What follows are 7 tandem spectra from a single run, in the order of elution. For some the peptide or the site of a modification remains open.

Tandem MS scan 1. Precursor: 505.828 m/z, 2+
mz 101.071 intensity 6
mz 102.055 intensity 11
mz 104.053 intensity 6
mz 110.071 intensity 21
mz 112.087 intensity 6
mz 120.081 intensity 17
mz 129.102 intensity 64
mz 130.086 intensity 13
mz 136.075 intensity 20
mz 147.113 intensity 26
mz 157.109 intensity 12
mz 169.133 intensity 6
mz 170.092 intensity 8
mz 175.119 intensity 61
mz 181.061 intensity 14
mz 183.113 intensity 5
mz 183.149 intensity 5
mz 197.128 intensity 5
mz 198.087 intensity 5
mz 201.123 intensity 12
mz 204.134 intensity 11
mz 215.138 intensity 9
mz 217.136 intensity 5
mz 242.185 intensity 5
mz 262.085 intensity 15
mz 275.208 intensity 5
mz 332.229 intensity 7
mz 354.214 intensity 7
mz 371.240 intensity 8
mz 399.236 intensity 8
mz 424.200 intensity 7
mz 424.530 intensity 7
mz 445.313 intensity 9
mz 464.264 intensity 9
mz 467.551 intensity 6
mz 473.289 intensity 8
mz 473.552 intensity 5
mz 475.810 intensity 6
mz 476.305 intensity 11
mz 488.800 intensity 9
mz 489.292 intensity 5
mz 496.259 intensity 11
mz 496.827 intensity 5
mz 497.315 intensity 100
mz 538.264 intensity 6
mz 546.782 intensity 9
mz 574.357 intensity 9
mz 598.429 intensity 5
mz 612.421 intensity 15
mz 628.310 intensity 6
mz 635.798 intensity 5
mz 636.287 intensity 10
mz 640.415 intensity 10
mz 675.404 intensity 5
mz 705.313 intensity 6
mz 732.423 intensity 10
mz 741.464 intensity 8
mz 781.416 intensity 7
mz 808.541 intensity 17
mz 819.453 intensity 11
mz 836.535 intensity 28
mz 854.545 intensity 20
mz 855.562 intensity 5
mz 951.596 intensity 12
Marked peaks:
imm(E): 102.06
imm(R-NH3): 112.09
y1-H2O: 157.11
y1: 175.12
y3-NH3: 354.21
y3: 371.24
b3: 399.24
precursor-H2O(2+): 496.83
precursor-NH3(2+): 497.32
y5: 612.42
b5: 640.42
y6: 741.46
a7: 808.54
b7: 836.54
y7: 854.55
Candidate peptides:
- RIEKIPVR: confident
Intensity explained: 39%
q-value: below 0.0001
Species: Bacteroides intestinalis
Looks chimeric with: NM[Oxidation]YNGTSGTELKGK/3 at m/z 505.91, with y1 147.11, y2 204.13, b2 262.09, y3 332.23, y4 445.31, y5 574.36, y6 675.40, y7 732.42, y8 819.45

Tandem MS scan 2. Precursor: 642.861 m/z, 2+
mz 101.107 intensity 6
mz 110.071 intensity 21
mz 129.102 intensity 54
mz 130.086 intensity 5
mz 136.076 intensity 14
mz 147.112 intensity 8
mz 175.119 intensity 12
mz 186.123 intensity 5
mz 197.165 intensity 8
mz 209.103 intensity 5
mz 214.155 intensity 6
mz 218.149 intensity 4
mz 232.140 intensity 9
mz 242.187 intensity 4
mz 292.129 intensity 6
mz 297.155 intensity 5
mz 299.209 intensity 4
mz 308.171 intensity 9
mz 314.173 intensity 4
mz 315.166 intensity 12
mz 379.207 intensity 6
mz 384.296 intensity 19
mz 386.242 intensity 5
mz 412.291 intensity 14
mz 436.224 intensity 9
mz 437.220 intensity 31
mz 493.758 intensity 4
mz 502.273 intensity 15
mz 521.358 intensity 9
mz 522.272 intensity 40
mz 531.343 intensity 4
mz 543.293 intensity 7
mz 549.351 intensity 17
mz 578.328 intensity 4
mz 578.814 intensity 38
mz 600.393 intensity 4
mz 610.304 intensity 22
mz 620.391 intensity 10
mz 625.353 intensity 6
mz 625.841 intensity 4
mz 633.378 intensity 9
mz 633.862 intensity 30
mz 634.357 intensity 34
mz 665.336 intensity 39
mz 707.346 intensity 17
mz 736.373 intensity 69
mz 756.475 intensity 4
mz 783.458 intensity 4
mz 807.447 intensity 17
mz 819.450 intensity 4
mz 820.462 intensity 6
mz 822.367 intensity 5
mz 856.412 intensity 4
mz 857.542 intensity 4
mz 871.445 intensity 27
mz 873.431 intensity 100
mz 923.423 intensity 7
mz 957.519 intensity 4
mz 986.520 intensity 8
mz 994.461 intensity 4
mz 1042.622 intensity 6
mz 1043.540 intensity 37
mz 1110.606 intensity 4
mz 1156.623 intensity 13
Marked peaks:
a1: 101.11
imm(H): 110.07
imm(Y): 136.08
y1: 175.12
int HA: 209.10
y2: 232.14
b2: 242.19
b3: 299.21
int GIH: 308.17
int GIHA: 379.21
a4: 384.30
b4: 412.29
y8(2+): 437.22
y9(2+): 493.76
y5: 502.27
a5: 521.36
y10(2+): 522.27
b5-H2O: 531.34
b5: 549.35
y11(2+): 578.81
b6: 620.39
precursor-H2O(2+): 633.86
y6: 665.34
y7: 736.37
b7: 783.46
y8-NH3: 856.41
y8: 873.43
y9: 986.52
y10: 1043.54
b11: 1110.61
y11: 1156.62
Candidate peptides:
- KLGIHAYGNVGR: confident
Intensity explained: 65%
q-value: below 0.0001
Looks chimeric with: AGYATDPSYANR/2 at m/z 643.30, with b3 292.13, y6 707.35, y8 923.42, y9 994.46

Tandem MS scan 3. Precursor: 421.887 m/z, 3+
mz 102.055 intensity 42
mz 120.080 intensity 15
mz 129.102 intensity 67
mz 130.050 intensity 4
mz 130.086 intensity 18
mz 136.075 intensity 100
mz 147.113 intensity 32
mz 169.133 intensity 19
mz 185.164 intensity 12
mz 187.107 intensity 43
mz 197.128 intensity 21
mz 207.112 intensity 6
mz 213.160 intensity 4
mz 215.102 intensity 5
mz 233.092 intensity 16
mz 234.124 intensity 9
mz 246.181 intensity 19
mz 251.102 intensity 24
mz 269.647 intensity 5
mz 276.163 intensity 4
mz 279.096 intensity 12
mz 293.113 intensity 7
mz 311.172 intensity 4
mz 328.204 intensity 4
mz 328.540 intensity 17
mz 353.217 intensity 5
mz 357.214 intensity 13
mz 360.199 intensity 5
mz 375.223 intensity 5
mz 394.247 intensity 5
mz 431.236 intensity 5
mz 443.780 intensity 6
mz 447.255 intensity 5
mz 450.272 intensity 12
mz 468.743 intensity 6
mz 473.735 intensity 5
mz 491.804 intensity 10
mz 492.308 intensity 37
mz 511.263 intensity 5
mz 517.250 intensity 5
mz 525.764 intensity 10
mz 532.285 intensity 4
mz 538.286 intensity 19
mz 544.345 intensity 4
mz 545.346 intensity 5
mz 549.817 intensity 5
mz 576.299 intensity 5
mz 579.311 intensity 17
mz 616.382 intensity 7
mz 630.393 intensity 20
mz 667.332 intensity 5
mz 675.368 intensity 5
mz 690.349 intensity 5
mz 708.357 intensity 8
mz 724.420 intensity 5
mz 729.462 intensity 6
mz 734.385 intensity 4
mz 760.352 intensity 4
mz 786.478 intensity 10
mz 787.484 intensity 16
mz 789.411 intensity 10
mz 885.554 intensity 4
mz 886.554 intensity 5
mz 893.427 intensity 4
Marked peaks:
a1: 102.06
y1-H2O: 129.10
y1-NH3: 130.09
imm(Y): 136.08
y1: 147.11
y2: 246.18
y4(2+): 269.65
b3-H2O: 353.22
y3-H2O: 357.21
y3: 375.22
b4-H2O: 450.27
y8(2+): 511.26
y4: 538.29
b5-H2O: 579.31
y5: 667.33
b6-H2O: 708.36
y7: 893.43
Candidate peptides:
- ELKPEEYEVK: confident
Intensity explained: 46%
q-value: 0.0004
Looks chimeric with: DVNFNVEKGDK/3 at m/z 422.21, with b2 215.10, y4 447.26, y5 576.30, y6 675.37, y7 789.41

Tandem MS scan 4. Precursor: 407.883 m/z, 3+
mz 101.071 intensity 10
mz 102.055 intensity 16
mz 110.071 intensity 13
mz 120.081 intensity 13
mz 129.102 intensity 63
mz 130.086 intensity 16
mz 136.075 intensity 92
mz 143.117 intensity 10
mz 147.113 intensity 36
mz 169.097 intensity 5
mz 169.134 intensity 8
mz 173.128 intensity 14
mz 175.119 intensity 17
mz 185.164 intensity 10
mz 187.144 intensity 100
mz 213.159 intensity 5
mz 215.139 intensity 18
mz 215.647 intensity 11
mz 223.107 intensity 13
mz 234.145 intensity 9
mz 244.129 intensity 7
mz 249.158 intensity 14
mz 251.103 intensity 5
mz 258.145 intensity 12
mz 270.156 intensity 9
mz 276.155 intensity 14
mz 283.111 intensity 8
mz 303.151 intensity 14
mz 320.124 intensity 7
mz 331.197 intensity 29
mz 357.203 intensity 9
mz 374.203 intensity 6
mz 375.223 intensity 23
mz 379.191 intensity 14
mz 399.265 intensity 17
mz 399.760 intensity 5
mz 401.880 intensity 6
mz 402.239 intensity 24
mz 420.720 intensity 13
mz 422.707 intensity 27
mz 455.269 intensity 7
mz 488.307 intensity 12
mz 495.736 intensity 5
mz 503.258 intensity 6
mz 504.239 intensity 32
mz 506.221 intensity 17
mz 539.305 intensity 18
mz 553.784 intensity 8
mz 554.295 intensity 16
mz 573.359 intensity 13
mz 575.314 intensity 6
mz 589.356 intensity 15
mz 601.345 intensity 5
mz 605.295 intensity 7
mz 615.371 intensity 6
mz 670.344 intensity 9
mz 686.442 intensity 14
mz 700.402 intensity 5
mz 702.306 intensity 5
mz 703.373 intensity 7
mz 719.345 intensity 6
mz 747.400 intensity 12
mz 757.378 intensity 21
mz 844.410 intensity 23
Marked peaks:
imm(E): 102.06
y1-H2O: 129.10
y1-NH3: 130.09
imm(Y): 136.08
y1: 147.11
y2-H2O: 258.15
y2: 276.16
y3: 375.22
precursor-H2O(3+): 401.88
y4: 488.31
b4: 504.24
y5: 589.36
Candidate peptides:
- YKDPETLVEK: confident
Intensity explained: 33%
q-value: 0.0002
Looks chimeric with: TLYSSMHNIR/3 at m/z 407.87, with y1 175.12, b2 215.14, y4 539.31, y5 670.34, y6 757.38, y7 844.41

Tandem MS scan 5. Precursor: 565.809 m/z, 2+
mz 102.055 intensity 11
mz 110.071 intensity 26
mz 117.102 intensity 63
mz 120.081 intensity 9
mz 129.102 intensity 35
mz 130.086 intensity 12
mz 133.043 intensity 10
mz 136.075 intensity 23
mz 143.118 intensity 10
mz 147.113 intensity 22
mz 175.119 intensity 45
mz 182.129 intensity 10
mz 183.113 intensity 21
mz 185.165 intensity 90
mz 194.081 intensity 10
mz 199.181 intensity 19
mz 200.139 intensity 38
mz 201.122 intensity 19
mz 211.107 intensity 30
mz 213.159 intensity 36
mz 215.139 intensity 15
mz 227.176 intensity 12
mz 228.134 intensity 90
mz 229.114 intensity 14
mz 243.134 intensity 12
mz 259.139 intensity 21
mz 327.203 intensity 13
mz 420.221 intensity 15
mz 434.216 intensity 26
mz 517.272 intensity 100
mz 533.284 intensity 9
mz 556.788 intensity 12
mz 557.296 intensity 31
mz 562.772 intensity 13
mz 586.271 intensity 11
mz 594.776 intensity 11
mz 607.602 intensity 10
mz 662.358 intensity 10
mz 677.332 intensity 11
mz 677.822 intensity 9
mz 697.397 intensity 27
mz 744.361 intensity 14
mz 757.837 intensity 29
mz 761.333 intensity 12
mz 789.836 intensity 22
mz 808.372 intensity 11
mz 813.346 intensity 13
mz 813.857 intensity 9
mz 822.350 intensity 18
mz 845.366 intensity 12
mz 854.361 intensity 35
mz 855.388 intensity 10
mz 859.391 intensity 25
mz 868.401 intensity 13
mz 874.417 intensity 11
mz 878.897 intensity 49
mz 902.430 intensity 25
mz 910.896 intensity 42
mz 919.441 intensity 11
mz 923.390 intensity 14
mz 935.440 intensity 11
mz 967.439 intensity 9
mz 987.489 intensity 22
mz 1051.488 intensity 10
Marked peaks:
y1: 175.12
y3: 434.22
precursor-NH3(2+): 557.30
b6: 697.40
y6-NH3: 744.36
Candidate peptides:
- RNVVLDQMR: leaning
Looks chimeric with: VQVILEC[Carbamidomethyl]TEHKDSGM[Oxidation]PGTSR/4 at m/z 565.77, with b2 228.13, b3 327.20, y4 420.22, y5 517.27, y9 923.39, y10 1051.49

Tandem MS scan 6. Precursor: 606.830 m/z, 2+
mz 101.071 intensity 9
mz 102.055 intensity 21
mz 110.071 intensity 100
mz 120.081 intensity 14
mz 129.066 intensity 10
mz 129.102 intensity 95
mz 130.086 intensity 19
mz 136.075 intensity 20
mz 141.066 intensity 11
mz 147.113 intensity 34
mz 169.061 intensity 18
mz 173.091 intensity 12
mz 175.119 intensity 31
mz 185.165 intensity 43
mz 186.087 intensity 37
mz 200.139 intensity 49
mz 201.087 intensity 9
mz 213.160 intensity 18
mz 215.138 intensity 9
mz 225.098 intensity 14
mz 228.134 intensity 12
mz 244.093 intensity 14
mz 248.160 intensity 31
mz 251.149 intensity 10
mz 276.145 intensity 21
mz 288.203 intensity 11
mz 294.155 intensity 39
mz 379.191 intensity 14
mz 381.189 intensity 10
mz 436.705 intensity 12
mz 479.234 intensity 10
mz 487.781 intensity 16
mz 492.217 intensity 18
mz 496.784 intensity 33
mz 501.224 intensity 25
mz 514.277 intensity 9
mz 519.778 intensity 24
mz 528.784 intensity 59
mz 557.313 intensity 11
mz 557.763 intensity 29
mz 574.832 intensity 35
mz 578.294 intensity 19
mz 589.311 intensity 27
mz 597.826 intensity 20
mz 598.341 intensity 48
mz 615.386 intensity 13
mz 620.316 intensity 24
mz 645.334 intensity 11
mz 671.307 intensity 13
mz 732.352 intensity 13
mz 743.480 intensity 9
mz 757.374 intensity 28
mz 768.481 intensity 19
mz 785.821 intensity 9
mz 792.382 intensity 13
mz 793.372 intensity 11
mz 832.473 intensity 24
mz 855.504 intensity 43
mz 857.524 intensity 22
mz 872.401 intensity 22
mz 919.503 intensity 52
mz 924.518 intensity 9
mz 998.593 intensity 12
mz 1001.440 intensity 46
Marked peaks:
imm(H): 110.07
a2: 129.10
y1: 175.12
b3-H2O: 276.15
y2: 288.20
b3: 294.16
b4: 381.19
y9-CH4SO(2+): 496.78
b10(2+): 519.78
y9(2+): 528.78
precursor-CH4SO(2+): 574.83
precursor-H2O(2+): 597.83
y5-NH3: 645.33
y7: 832.47
y8-CH4SO: 855.50
y8: 919.50
Candidate peptides:
- GVHSGINM[Oxidation]ILR: confident
Intensity explained: 40%
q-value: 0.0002

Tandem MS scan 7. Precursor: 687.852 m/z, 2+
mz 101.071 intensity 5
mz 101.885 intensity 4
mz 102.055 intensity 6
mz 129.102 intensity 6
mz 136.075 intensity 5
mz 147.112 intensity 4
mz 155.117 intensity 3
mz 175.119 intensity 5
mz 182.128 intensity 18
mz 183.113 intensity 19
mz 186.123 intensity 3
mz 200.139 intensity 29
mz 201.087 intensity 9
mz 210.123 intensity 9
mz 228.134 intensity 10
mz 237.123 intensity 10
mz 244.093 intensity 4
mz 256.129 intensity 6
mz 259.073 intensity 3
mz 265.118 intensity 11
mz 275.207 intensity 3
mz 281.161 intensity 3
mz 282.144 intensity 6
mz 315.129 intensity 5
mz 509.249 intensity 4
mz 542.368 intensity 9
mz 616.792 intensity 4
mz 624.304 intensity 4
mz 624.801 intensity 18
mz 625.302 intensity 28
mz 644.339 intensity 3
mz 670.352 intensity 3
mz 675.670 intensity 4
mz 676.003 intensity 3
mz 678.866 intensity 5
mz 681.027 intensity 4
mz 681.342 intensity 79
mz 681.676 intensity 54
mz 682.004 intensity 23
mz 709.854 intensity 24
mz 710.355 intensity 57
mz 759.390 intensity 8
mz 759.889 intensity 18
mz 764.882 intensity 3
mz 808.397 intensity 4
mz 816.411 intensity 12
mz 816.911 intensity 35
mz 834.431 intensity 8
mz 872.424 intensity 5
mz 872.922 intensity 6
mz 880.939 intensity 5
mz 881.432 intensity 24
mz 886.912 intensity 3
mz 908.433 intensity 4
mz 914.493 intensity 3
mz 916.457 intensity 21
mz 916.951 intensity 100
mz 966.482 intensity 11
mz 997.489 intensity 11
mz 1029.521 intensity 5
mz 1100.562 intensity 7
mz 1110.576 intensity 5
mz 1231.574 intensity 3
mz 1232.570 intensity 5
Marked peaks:
imm(E): 102.06
imm(Y): 136.08
y1: 175.12
a2: 237.12
b2: 265.12
y8: 834.43
b8-H2O: 881.43
y9: 997.49
y10: 1110.58
Candidate peptides:
- TYIYSTAVETAR: fairly confident
Intensity explained: 10%
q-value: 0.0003
Species: Bacteroides intestinalis

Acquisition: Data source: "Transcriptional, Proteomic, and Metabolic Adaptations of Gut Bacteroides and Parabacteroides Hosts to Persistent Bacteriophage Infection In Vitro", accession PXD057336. The peptides come from proteins digested with trypsin. Instrument = Orbitrap Exploris 480; fragmentation = HCD.